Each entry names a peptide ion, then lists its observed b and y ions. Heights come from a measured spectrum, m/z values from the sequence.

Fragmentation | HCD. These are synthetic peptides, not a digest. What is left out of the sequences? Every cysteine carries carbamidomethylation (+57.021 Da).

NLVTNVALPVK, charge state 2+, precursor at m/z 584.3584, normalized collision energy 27
{147.113, 6} y1
{228.134, 57} b2
{246.181, 1} y2
{327.203, 41} b3
{343.234, 45} y3
{421.261, 1} y8(2+)
{428.250, 4} b4
{456.318, 14} y4
{470.795, 2} y9(2+)
{527.355, 17} y5
{542.293, 1} b5
{626.424, 7} y6
{641.362, 3} b6
{712.399, 3} b7
{740.466, 18} y7
{825.483, 3} b8
{841.514, 100} y8
{940.583, 90} y9

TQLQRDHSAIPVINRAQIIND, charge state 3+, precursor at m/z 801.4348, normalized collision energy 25
{134.045, 3} y1
{230.114, 3} b2
{248.088, 16} y2
{361.172, 8} y3
{440.225, 6} b7(2+)
{474.256, 2} y4
{483.741, 16} b8(2+)
{519.260, 79} b9(2+)
{575.802, 100} b10(2+)
{624.328, 8} b11(2+)
{626.854, 24} y11(2+)
{627.357, 11} b5
{673.862, 6} b12(2+)
{683.396, 3} y12(2+)
{730.404, 3} b13(2+)
{742.384, 3} b6
{865.476, 3} b15(2+)
{900.995, 3} b16(2+)
{943.496, 6} y8
{965.024, 13} b17(2+)
{1021.566, 21} b18(2+)
{1037.512, 6} b9
{1056.580, 8} y9
{1078.108, 27} b19(2+)
{1087.095, 3} y19(2+)
{1150.596, 29} b10
{1155.648, 5} y10
{1252.701, 63} y11
{1365.785, 2} y12

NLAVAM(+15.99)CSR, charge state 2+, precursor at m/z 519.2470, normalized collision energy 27
{175.119, 2} y1
{228.134, 82} b2
{262.151, 2} y2
{299.171, 61} b3
{320.631, 5} y5(2+)
{370.165, 5} y6(2+)
{398.240, 9} b4
{405.683, 7} y7(2+)
{422.182, 6} y3
{462.225, 4} y8(2+)
{469.277, 2} b5
{569.217, 14} y4
{640.254, 73} y5
{739.323, 67} y6
{810.360, 100} y7

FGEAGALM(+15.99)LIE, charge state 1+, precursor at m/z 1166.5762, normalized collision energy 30
{148.060, 4} y1
{205.097, 7} b2
{334.140, 28} b3
{405.177, 24} b4
{462.198, 16} b5
{521.264, 23} y4
{533.235, 66} b6
{646.320, 80} b7
{793.355, 100} b8
{833.444, 7} y8
{906.439, 70} b9
{1019.508, 11} y10

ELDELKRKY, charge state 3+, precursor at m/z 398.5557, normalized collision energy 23
{182.081, 3} y1
{297.690, 3} y4(2+)
{354.232, 17} y5(2+)
{418.753, 17} y6(2+)
{466.277, 1} y3
{476.267, 100} y7(2+)
{506.793, 16} b8(2+)
{532.809, 10} y8(2+)

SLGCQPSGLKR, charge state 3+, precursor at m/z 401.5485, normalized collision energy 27
{175.119, 6} y1
{201.123, 19} b2
{258.145, 2} b3
{303.214, 3} y2
{329.206, 9} y6(2+)
{393.235, 4} y7(2+)
{473.250, 9} y8(2+)
{473.319, 5} y4
{501.761, 88} y9(2+)
{558.303, 4} y10(2+)
{560.352, 7} y5
{657.404, 100} y6
{785.463, 18} y7

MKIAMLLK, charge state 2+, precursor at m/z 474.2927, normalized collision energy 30
{147.113, 16} y1
{260.143, 21} b2
{260.197, 15} y2
{373.227, 13} b3
{373.281, 8} y3
{408.772, 24} y7(2+)
{444.264, 2} b4
{504.321, 10} y4
{575.359, 37} y5
{688.443, 100} y6
{801.473, 3} b7
{816.538, 26} y7

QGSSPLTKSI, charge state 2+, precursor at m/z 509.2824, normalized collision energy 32
{132.102, 23} y1
{186.087, 18} b2
{219.134, 41} y2
{273.119, 9} b3
{329.710, 81} y6(2+)
{347.229, 47} y3
{360.151, 5} b4
{373.226, 5} y7(2+)
{400.219, 3} b8(2+)
{443.735, 17} b9(2+)
{448.277, 55} y4
{457.204, 2} b5
{561.361, 25} y5
{570.288, 2} b6
{658.413, 100} y6
{745.445, 14} y7
{799.431, 3} b8
{832.477, 11} y8
{886.463, 3} b9
{889.499, 13} y9

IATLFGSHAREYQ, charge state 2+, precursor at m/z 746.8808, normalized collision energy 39
{147.076, 42} y1
{185.128, 77} b2
{286.176, 61} b3
{310.140, 7} y2
{402.193, 10} y6(2+)
{474.220, 12} y8(2+)
{547.754, 11} y9(2+)
{595.283, 16} y4
{604.296, 6} y10(2+)
{666.321, 34} y5
{803.379, 25} y6
{890.411, 20} y7
{947.433, 100} y8
{1094.501, 95} y9
{1207.585, 22} y10
{1308.633, 20} y11
{1379.670, 10} y12

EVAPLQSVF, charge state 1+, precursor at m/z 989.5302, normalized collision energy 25
{166.086, 1} y1
{300.155, 2} b3
{397.208, 4} b4
{480.245, 11} y4
{510.292, 7} b5
{593.329, 1} y5
{638.351, 20} b6
{690.382, 100} y6
{725.383, 19} b7
{761.419, 30} y7
{824.451, 20} b8

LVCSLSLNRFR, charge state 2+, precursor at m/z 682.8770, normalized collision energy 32
{175.119, 90} y1
{213.160, 39} b2
{322.187, 25} y2
{353.211, 3} y5(2+)
{373.190, 32} b3
{396.727, 6} y6(2+)
{453.269, 9} y7(2+)
{460.222, 12} b4
{478.288, 3} y3
{496.785, 15} y8(2+)
{573.307, 4} b5
{576.801, 100} y9(2+)
{592.331, 4} y4
{626.335, 35} y10(2+)
{660.339, 7} b6
{705.415, 8} y5
{792.448, 23} y6
{905.532, 8} y7
{992.564, 18} y8
{1043.567, 18} b9
{1152.594, 25} y9
{1190.635, 20} b10
{1251.663, 3} y10